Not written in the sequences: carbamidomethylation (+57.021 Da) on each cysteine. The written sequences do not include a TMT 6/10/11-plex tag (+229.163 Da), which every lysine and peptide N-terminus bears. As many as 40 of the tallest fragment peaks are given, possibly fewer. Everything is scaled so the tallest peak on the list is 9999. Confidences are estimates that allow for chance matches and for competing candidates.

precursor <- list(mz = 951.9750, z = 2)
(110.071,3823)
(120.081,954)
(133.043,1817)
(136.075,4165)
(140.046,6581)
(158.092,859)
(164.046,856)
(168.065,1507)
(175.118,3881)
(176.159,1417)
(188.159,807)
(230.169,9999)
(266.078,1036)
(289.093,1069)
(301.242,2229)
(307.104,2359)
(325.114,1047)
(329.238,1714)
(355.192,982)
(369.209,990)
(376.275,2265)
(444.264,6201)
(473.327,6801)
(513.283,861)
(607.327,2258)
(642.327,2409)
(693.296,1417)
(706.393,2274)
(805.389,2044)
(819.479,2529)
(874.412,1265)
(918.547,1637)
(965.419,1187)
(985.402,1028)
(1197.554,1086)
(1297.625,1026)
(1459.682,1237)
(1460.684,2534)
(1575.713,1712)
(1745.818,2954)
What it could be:
1. VDYVLVYETCQER (prob. 99%)
Modified residues: only the fixed ones | Formula: C81[13C]4H132N19[15N]O27S | Theoretical neutral mass: 1901.9396 Da | Error: -2.2 ppm | Share of listed intensity explained: 48% | Bonds covered: 8 of 12 | Residues the ladder does not order: Y7-E8, T9-E12
Annotation:
(110.071,3823) n/a
(120.081,954) n/a
(133.043,1817) immonium C(cam)
(136.075,4165) immonium Y
(140.046,6581) n/a
(158.092,859) y1-17
(164.046,856) n/a
(168.065,1507) n/a
(175.118,3881) y1
(176.159,1417) n/a
(188.159,807) n/a
(230.169,9999) cleaved tag
(266.078,1036) n/a
(289.093,1069) n/a
(301.242,2229) a1
(307.104,2359) n/a
(325.114,1047) n/a
(329.238,1714) b1
(355.192,982) n/a
(369.209,990) n/a
(376.275,2265) n/a
(444.264,6201) b2
(473.327,6801) n/a
(513.283,861) n/a
(607.327,2258) b3
(642.327,2409) n/a
(693.296,1417) y5
(706.393,2274) b4
(805.389,2044) n/a
(819.479,2529) b5
(874.412,1265) n/a
(918.547,1637) b6
(965.419,1187) n/a
(985.402,1028) y7
(1197.554,1086) y9
(1297.625,1026) n/a
(1459.682,1237) y11
(1460.684,2534) n/a
(1575.713,1712) n/a
(1745.818,2954) n/a

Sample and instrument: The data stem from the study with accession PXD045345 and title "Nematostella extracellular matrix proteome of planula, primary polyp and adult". Biological source: Nematostella vectensis. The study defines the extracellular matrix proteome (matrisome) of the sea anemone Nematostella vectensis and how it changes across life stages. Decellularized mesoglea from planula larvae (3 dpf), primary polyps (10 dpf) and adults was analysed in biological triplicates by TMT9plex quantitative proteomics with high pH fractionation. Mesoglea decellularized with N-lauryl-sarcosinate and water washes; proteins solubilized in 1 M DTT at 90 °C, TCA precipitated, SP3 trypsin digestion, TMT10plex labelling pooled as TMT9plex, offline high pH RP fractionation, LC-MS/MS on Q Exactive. Conditions of this sample: material: decellularized mesoglea (extracellular matrix). The peptides come from proteins digested with trypsin. For these measurements the instrument was Q Exactive.